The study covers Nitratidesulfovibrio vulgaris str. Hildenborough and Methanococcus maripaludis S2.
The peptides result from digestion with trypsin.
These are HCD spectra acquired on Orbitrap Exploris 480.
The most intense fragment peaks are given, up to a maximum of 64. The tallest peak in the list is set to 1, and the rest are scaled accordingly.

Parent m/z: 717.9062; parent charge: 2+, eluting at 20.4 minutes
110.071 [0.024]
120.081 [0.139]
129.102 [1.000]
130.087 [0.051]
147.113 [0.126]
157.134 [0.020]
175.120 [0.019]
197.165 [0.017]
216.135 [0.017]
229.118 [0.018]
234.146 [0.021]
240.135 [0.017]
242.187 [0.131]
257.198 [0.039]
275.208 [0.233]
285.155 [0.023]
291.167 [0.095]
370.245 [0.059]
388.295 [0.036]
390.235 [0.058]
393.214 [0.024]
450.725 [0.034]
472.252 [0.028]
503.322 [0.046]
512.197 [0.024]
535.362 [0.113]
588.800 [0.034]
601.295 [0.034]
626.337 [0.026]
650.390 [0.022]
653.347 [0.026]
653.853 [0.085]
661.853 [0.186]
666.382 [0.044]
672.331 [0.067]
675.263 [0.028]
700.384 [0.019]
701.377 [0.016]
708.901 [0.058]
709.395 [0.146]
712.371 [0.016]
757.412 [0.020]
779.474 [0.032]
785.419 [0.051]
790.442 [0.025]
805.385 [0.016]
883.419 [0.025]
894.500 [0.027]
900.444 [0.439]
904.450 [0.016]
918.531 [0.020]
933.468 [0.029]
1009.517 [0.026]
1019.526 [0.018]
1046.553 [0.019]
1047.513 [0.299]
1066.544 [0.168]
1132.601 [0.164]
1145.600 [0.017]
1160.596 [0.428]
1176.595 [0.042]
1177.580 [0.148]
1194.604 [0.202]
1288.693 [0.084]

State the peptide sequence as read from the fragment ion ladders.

With a charge of 2+, the precursor at m/z 717.9062 amounts to 1433.798 Da as a neutral molecule.

y ions in order from the C-terminus, measured from water plus a proton (19.018):
y1 147.113: +128.095 = K
y2 275.208: +128.095 = K
y3 388.295: +113.087 = L/I
y4 535.362: +147.067 = F
y5 650.390: +115.028 = D
Whole peptide (MH+) minus the last y ion: 784.42 = an unassigned stretch

From a start of one proton (1.007), the b ions read from the N-terminal end:
b ion 472.252: +471.245 = an unassigned stretch
b ion 601.295: +129.043 = E
b ion 672.331: +71.036 = A
b ion 785.419: +113.088 = L/I
b ion 900.444: +115.025 = D
b ion 1047.513: +147.069 = F
b ion 1160.596: +113.083 = L/I
b ion 1288.693: +128.097 = K
What is left from the last b ion to MH+ less water: 128.10 = K

Together the steps give [471.245 Da]EALDFLKK, with each open stretch written as its mass. Any L could be I.

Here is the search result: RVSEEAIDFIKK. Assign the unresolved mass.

471.245 = RVSE (calculated 471.244)
Calculated mass 1433.788 Da; observed 1433.798 Da.

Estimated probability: 99%
Interpreted peaks: 147.11 is y1 | 275.21 is y2 | 388.30 is y3 | 535.36 is y4 | 650.39 is y5 | 472.25 is b4 | 601.30 is b5 | 672.33 is b6 | 785.42 is b7 | 393.21 is b7^2 | 900.44 is b8 | 450.73 is b8^2 | 1047.51 is b9 | 1160.60 is b10 | 1288.69 is b11 | 129.10 is y1-18 | 130.09 is y1-17 | 257.20 is y2-18 | 883.42 is b8-17 | 1132.60 is a10 | 708.90 is parent-18^2 | 709.40 is parent-17^2 | 229.12 is int. ID | 120.08 is imm. F
Further peaks fit a co-eluting peptide: IKQGDDLYLVGSK, charge 2, m/z 718.40; its peaks: 234.15 is y2 | 242.19 is b2 | 291.17 is y3 | 370.25 is b3 | 390.24 is y4 | 503.32 is y5 | 666.38 is y6 | 779.47 is y7 | 894.50 is y8 | 933.47 is b8 | 1009.52 is y9 | 1046.55 is b9 | 1066.54 is y10 | 1194.60 is y11